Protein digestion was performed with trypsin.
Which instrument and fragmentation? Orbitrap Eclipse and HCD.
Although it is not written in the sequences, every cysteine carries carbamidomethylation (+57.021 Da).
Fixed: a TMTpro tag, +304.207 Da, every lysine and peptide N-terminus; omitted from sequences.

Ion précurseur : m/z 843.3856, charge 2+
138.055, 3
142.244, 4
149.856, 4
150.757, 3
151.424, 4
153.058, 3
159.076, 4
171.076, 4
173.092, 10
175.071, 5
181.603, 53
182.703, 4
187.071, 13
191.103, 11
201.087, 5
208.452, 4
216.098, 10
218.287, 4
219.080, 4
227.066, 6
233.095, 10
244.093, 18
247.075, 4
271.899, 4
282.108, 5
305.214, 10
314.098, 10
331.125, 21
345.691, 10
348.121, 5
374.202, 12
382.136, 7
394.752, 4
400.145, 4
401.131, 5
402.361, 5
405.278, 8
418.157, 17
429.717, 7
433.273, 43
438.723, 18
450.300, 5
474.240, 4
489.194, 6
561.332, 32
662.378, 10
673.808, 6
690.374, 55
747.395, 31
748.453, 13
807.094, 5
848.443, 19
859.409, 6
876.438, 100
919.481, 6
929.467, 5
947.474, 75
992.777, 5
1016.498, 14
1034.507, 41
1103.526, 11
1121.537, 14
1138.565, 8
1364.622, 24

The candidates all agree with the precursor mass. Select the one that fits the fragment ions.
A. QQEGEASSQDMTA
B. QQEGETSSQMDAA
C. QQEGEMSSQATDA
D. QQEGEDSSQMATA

A.

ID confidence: almost certain
What each peak is:
m/z 191.103: y2+ +TA
m/z 433.273: b1+ +Q
m/z 561.332: b2+ +Q
m/z 690.374: b3+ +E
m/z 747.395: b4+ +G
m/z 876.438: b5+ +E
m/z 947.474: b6+ +A
m/z 1034.507: b7+ +S
m/z 1121.537: b8+ +S
m/z 1364.622: b10+ +QD
m/z 173.092: y2-H2O+
m/z 859.409: b5-NH3+
m/z 929.467: b6-H2O+
m/z 1016.498: b7-H2O+
m/z 1103.526: b8-H2O+
m/z 405.278: a1+
m/z 662.378: a3+
m/z 848.443: a5+
m/z 919.481: a6+
m/z 159.076: internal-AS
m/z 175.071: internal-SS
m/z 187.071: internal-EG
m/z 201.087: internal-EA
m/z 216.098: internal-SQ
m/z 219.080: internal-DM-CO
m/z 233.095: internal-MT
m/z 244.093: internal-QD
m/z 247.075: internal-DM
m/z 331.125: internal-SQD
m/z 348.121: internal-DMT
m/z 418.157: internal-SSQD
m/z 305.214: intact tag